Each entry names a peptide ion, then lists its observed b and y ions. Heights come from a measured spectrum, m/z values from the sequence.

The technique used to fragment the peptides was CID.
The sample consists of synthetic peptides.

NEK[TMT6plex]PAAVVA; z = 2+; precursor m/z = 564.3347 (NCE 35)
189.12/3%[y2] 420.74/1%[b6++] 442.79/1%[y7++] 470.28/42%[b7++]
507.31/2%[y8++] 519.81/100%[b8++] 527.32/7%[y6] 601.35/9%[b3]
769.44/2%[b5] 840.48/3%[b6] 939.55/9%[b7]

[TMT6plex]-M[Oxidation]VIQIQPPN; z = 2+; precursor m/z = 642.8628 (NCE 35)
230.11/10%[y2] 327.17/69%[y3] 455.22/6%[y4] 476.27/2%[b2]
568.31/4%[y5] 589.36/3%[b3] 696.37/2%[y6] 717.42/2%[b4]
830.50/10%[b5] 958.56/100%[b6] 1055.61/2%[b7]

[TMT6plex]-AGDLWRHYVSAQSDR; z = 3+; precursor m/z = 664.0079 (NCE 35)
301.21/4%[b1] 358.23/2%[b2] 381.69/1%[y7++] 464.76/9%[b6++]
473.26/49%[b3] 505.24/1%[y4] 531.75/4%[y9++] 533.29/1%[b7++]
576.27/4%[y5] 586.34/7%[b4] 609.80/2%[y10++] 614.82/8%[b8++]
702.84/2%[y11++] 707.88/3%[b10++] 743.39/6%[b11++] 759.38/100%[y12++]
762.37/11%[y7] 772.42/4%[b5] 807.42/11%[b12++] 845.41/5%[y14++]
850.94/2%[b13++] 908.45/80%[b14++] 925.44/10%[y8] 928.52/2%[b6]
1062.50/15%[y9]